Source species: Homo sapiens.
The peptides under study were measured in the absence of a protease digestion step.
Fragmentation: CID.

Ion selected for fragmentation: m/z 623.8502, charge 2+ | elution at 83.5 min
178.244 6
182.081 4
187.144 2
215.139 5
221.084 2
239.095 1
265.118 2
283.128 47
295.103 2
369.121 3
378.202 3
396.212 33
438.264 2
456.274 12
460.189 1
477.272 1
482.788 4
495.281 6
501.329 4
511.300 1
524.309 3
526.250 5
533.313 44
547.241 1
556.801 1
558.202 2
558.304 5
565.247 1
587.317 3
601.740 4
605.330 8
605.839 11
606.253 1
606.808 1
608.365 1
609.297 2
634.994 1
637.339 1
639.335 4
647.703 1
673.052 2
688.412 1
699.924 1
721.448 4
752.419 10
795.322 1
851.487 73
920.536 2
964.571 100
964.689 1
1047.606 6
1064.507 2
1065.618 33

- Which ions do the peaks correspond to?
  182.081 (y(1)), 187.144 (internal-IT-CO), 215.139 (internal-IT), 265.118 (y(2)-H2O), 283.128 (y(2)), 378.202 (y(3)-H2O), 396.212 (y(3)), 477.272 (y(4)-H2O), 495.281 (y(4)), 526.250 (b(5)), 608.365 (y(5)), 639.335 (b(6)), 721.448 (y(6)), 752.419 (b(7)), 851.487 (b(8)), 964.571 (b(9)), 1047.606 (b(10)-H2O), 1065.618 (b(10))

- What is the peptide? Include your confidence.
  IPEGEILVITY
ID confidence: secure, 99%
Other contenders: none

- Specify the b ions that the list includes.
  b5, b6, b7, b8, b9 and b10.

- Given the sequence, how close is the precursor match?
  The expected m/z is 623.8501, making the error +0.2 ppm.

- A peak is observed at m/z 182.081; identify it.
  The peak at m/z 182.081 comes from y(1), that is, the last residue (Y), charge 1+.

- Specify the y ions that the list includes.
  y1, y2, y3, y4, y5 and y6.